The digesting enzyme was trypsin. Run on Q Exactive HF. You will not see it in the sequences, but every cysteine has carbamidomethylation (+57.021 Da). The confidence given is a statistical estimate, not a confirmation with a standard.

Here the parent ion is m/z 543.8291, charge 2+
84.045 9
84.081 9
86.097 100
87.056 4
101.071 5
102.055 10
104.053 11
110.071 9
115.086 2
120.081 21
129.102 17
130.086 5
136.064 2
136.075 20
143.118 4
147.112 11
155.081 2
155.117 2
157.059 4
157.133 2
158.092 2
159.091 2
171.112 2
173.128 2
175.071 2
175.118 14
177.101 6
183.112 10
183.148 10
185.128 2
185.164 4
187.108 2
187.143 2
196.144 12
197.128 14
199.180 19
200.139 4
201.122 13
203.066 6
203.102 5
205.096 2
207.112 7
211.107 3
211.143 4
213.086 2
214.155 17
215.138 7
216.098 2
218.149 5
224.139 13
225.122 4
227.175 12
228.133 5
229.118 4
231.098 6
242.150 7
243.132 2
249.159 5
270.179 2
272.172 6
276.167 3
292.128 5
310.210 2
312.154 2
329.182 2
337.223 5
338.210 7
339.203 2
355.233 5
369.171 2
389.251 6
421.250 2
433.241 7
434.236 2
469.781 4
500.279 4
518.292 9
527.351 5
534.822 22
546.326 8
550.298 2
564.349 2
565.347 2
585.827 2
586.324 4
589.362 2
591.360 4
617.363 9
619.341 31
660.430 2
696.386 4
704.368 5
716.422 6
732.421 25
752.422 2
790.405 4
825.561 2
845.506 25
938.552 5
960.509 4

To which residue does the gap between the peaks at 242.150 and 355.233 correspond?
gap=113.083; residue=leucine or isoleucine (L/I); residue mass=113.084

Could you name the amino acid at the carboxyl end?
Arginine, i.e. R.

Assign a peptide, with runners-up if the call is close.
{"QLLLTEITR": 0.99}

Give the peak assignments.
{"immonium E-H2O": 84.05, "immonium L/I": 86.10, "a1": 101.07, "immonium E": 102.06, "y1-NH3": 158.09, "y1": 175.12, "internal LT-CO": 187.14, "internal LT-H2O": 197.13, "internal LL-CO": 199.18, "internal TE-CO": 203.10, "internal TE-H2O": 213.09, "a2": 214.16, "internal LT": 215.14, "b2-H2O": 224.14, "b2-NH3": 225.12, "internal LL": 227.18, "internal TE": 231.10, "b2": 242.15, "internal EI": 243.13, "y2": 276.17, "b3-H2O": 337.22, "b3-NH3": 338.21, "b3": 355.23, "y3": 389.25, "y4-H2O": 500.28, "y4": 518.29, "precursor-H2O++": 534.82, "y5": 619.34, "y6": 732.42, "y7": 845.51}